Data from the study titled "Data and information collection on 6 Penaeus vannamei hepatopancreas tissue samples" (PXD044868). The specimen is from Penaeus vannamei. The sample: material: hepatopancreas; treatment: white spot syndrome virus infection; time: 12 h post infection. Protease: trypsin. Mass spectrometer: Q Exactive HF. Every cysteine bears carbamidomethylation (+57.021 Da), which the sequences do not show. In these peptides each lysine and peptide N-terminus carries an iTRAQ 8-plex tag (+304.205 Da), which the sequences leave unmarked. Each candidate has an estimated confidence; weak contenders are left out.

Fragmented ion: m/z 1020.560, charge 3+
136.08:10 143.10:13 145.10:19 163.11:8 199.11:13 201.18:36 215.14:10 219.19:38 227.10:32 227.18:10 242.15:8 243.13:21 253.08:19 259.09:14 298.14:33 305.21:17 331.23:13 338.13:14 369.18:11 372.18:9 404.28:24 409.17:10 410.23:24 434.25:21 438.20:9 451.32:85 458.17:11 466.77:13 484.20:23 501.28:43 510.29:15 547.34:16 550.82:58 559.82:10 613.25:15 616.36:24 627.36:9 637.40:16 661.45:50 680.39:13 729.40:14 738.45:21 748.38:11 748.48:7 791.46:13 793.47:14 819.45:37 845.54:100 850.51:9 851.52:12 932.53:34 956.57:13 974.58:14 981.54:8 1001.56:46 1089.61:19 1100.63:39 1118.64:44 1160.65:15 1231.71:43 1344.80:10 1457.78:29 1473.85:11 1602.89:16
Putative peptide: ELSNALSVILEEPEAADEPSPLK - 99%
Molecular formula: C121[13C]14H223N31[15N]2O46 | Calculated monoisotopic mass: 3058.6535 Da | Share of listed intensity explained: 65% | Source protein: Endothelin-converting enzyme 1 (C7M84_021305, A0A3R7LPK0) | Species: Penaeus vannamei | Observed mass: 3058.658 Da | Residues the ladder does not order: S3-A5, S7-V8, P13-A15, P21-L22
Peaks accounted for: 199.11 = internal-EP-CO, 215.14 = internal-LE-CO, 227.10 = internal-EP, 227.18 = internal-IL, 243.13 = internal-LE, 259.09 = internal-EE, 298.14 = internal-PEA, 305.21 = cleaved tag, 331.23 = y3^2, 369.18 = internal-PEAA, 372.18 = internal-LEE, 434.25 = b1, 451.32 = y1, 484.20 = internal-PEAAD, 547.34 = b2, 613.25 = internal-PEAADE, 616.36 = b3-H2O, 661.45 = y3, 729.40 = y11^2, 748.48 = y4, 791.46 = a5, 819.45 = b5, 845.54 = y5, 932.53 = b6, 956.57 = y6-H2O, 974.58 = y6, 1001.56 = b7-H2O, 1089.61 = y7, 1100.63 = b8-H2O, 1118.64 = b8, 1160.65 = y8, 1231.71 = b9, 1344.80 = b10, 1457.78 = y11, 1473.85 = b11, 1602.89 = b12
Likely co-fragmented peptide: VFELGMGDDDANMEDDFITWK (3+), giving 637.40 = y2, 680.39 = b3, 738.45 = y3, 793.47 = b4, 851.52 = y4, 981.54 = b6